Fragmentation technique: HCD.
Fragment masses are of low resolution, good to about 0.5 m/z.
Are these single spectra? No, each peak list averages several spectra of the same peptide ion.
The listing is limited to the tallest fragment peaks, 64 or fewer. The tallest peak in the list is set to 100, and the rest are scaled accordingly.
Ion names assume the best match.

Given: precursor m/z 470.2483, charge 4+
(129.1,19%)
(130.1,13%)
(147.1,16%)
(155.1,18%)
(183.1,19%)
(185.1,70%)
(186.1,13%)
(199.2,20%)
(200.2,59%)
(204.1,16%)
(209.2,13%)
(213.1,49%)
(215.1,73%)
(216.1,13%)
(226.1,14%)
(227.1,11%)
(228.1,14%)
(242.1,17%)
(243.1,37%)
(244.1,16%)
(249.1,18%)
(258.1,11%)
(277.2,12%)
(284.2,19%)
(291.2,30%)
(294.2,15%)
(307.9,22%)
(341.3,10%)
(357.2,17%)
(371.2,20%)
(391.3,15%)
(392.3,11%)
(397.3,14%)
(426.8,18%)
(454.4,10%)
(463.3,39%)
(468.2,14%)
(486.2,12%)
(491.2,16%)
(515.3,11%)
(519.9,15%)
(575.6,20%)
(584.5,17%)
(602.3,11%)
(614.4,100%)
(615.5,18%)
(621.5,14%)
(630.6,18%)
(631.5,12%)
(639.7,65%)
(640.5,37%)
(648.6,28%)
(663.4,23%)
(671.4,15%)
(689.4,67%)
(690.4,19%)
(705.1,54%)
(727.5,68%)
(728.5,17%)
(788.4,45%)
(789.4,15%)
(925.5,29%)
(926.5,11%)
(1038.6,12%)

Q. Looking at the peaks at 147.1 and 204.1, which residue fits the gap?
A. The observed gap, 57.0, agrees with the residue mass of glycine (G), 57.0.

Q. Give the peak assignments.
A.
129.1  y1-H2O
147.1  y1
204.1  y2
215.1  a2
243.1  b2
291.2  y3
357.2  b3
463.3  y9²⁺
515.3  y5
519.9  y10²⁺
584.5  y11²⁺
602.3  y6
648.6  y12²⁺
671.4  y7-H2O
689.4  y7
690.4  y7 isotope
705.1  y13²⁺
788.4  y8
789.4  y8 isotope
925.5  y9
926.5  y9 isotope
1038.6  y10

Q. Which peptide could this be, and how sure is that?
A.
1) LENLLQELHVSSSHSGK (secure, 99%)